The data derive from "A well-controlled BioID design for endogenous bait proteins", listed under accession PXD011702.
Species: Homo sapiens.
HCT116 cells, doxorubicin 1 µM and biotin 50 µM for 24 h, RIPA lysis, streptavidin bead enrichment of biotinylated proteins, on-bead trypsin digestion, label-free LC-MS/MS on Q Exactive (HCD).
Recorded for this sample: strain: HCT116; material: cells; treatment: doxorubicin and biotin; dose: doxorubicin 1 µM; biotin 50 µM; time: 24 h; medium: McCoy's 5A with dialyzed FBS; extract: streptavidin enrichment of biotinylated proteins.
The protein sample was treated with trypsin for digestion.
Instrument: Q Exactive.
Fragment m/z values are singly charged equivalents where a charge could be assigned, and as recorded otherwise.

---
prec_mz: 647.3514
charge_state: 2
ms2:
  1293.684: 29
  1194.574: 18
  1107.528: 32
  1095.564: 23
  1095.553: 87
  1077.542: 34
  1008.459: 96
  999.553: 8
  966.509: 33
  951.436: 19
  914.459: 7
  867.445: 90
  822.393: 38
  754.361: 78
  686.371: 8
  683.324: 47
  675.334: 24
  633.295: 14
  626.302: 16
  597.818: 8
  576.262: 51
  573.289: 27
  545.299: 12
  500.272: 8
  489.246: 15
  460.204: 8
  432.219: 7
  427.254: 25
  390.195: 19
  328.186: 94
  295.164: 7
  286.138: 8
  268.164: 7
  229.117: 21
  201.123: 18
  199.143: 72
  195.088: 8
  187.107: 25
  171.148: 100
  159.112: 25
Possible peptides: {"VVEVLAGHGHLY": "99%"}
From protein: Fatty acid synthase (FASN, P49327); Protein positions: 1242-1253; Measured neutral mass: 1292.688 Da; Cleavage: one end was not made by the enzyme
Marked peaks:
- a2, 171.148
- b3, 328.186
- y8, 867.445
- y10, 1095.553
- y7, 754.361
- b2, 199.143
- y6, 683.324
- y10-18, 1077.542
- y9, 966.509
- parent, 1293.684
- b4, 427.254
- int(VE), 229.117
- int(VE-28), 201.123
- y5, 626.302
- y4, 489.246
- y11^2, 597.818
- int(GH), 195.088
- b10^2, 500.272
- y3, 432.219
- y2, 295.164